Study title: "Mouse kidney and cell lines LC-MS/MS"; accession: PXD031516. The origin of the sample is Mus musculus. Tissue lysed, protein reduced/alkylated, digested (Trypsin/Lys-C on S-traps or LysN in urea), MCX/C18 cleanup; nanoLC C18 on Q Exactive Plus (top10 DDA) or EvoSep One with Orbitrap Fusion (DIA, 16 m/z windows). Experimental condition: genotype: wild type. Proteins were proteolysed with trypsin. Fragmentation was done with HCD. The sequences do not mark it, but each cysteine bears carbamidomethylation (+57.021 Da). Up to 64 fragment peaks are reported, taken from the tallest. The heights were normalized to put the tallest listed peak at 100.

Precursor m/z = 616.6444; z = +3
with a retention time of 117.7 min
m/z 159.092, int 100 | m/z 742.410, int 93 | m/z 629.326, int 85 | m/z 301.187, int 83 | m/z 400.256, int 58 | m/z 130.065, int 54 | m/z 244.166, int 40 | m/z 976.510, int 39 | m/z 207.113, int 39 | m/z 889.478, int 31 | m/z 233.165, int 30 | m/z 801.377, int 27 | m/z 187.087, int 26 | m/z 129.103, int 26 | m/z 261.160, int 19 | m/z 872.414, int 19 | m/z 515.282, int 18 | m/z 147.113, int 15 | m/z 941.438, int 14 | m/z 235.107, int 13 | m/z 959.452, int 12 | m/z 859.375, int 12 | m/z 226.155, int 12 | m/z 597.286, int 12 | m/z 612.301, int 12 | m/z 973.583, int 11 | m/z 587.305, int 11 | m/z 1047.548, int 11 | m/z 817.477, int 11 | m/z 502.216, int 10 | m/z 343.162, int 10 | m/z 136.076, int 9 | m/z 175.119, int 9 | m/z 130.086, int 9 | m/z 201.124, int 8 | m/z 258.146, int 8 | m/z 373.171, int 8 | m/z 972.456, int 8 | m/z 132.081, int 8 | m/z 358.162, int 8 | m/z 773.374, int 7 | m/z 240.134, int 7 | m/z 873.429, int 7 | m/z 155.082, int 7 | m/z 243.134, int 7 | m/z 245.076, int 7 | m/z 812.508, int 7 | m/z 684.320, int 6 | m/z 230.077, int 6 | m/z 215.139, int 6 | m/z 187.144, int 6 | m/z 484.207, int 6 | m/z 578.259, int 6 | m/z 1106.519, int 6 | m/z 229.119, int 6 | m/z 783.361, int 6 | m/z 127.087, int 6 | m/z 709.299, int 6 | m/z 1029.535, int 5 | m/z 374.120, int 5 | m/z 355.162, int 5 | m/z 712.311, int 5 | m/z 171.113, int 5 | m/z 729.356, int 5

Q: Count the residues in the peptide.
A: 16 residues in total.

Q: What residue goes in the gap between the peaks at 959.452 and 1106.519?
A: Here the gap is 147.067, a match for phenylalanine (F) with its residue mass of 147.068.

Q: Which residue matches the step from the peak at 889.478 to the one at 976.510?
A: Delta = 87.032; match: serine (S) (residue mass 87.032).

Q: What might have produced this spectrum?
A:
  KEDELWASFLNDVGPK - 99%

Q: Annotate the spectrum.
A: 127.09 (internal GP-CO), 129.10 (y1-H2O), 130.09 (y1-NH3), 147.11 (y1), 155.08 (internal GP), 159.09 (W immonium), 187.09 (b3^2), 207.11 (internal SF-CO), 215.14 (internal EL-CO), 226.16 (y2-H2O), 230.08 (internal ND), 233.17 (internal FL-CO), 235.11 (internal SF), 240.13 (b2-H2O), 243.13 (internal EL), 244.17 (y2), 245.08 (internal ED), 258.15 (b2), 261.16 (internal FL), 301.19 (y3), 343.16 (internal LND), 355.16 (b3-H2O), 358.16 (internal DEL), 373.17 (b3), 374.12 (internal EDE), 400.26 (y4), 484.21 (b4-H2O), 502.22 (b4), 515.28 (y5), 597.29 (b5-H2O), 612.30 (y6-NH3), 629.33 (y6), 742.41 (y7), 783.36 (b6-H2O), 801.38 (b6), 872.41 (b7), 889.48 (y8), 941.44 (b8-H2O), 959.45 (b8), 976.51 (y9), 1029.54 (y10-H2O), 1047.55 (y10), 1106.52 (b9)

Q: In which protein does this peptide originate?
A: Craniofacial development protein 1 (Cfdp1, O88271), residues 105 to 120.

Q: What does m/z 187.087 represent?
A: It is b3^2 at m/z 187.087: the first 3 residues (KED), charge 2+.

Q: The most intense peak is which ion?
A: m/z 159.092 is identified as W immonium, representing the immonium ion of tryptophan.

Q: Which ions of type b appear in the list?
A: b2, b3, b4, b6, b7, b8 and b9.